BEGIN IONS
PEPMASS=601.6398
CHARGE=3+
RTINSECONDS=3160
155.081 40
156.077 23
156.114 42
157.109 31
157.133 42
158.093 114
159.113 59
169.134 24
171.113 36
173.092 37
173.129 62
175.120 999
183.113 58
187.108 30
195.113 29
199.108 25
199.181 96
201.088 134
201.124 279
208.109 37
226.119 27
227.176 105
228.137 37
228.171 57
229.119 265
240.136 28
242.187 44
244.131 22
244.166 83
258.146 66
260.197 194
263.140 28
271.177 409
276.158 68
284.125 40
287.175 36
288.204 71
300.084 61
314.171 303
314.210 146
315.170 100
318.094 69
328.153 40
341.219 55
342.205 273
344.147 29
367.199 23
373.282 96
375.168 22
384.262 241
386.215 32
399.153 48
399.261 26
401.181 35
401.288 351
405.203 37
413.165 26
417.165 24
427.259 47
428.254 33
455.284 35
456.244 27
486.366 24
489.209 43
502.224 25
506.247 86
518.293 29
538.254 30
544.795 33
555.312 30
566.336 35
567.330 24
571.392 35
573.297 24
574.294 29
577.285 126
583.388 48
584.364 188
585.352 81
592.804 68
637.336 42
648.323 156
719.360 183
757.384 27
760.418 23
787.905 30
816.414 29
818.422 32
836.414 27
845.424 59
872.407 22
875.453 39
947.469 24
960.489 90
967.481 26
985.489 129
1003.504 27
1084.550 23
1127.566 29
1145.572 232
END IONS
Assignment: IDDSVKPTEVAAATEEK
Reliability: 99%
Other candidates: -
Modified residues: none | Theoretical neutral mass: 1801.8945 Da | Error: +1.7 ppm | Protein match: Uncharacterized protein (778506, A0A8R2GCP9) | Residues: 58-74
Matched peaks: {"276.158": "y2", "405.203": "y3", "506.247": "y4", "577.285": "y5", "648.323": "y6", "719.360": "y7", "818.422": "y8", "947.469": "y9", "1145.572": "y11", "573.297": "y11++", "637.336": "y12++", "787.905": "y15++", "845.424": "y16++", "229.119": "b2", "344.147": "b3", "985.489": "b9", "1084.550": "b10", "258.146": "y2-H2O", "1127.566": "y11-H2O", "836.414": "y16-H2O++", "413.165": "b4-H2O", "967.481": "b9-H2O", "201.124": "a2", "226.119": "int(AAT-H2O)", "244.131": "int(AAT)", "300.084": "int(DDS-H2O)", "315.170": "int(AAAT)", "318.094": "int(DDS)", "328.153": "int(PTE)", "417.165": "int(DDSV)", "456.244": "int(KPTE)"}

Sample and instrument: The material is from Bombyx mori. Conditions of this sample: material: whole animal; time: pupa, day 3 post-pupation; stage: pupa. The digestion used trypsin. For these measurements the instrument was Orbitrap Exploris 480 and fragmentation was done by HCD.